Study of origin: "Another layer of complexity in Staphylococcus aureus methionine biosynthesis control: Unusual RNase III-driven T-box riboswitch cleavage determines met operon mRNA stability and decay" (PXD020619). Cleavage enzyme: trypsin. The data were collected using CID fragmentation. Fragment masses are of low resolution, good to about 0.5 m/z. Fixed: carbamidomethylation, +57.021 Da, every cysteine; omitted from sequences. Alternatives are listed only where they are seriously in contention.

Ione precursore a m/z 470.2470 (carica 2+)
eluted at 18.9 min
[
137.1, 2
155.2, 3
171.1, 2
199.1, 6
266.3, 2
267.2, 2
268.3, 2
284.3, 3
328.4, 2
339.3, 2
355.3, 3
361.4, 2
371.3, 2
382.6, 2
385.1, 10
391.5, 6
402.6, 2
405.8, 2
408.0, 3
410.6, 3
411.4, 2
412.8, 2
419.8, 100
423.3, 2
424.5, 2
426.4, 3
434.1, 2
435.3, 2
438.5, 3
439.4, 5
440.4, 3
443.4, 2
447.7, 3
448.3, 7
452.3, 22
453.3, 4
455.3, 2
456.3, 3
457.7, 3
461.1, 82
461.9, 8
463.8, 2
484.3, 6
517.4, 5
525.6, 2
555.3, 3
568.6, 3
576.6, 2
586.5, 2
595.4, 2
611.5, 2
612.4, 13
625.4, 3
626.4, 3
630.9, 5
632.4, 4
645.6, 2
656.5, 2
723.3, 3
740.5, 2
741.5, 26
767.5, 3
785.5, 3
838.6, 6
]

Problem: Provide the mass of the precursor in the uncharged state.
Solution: With 1.00728 as the proton mass, (m/z − 1.00728) × 2 = 938.479 Da.

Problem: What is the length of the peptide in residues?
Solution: Residue count: 8.

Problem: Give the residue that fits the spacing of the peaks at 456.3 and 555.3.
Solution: It works out to 99.0, which fits valine (V) (residue mass 99.1).

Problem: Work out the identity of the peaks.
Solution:
155.2	y1
284.3	y2
385.1	y3
484.3	y4
612.4	y5
741.5	y6
838.6	y7
419.8	y7^2+
199.1	b2
456.3	b4
555.3	b5
656.5	b6
785.5	b7
137.1	y1-H2O
266.3	y2-H2O
267.2	y2-NH3
171.1	a2
461.1	precursor-H2O^2+

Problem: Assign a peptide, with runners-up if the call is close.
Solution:
1. TPEQVTEK(+8)	0.99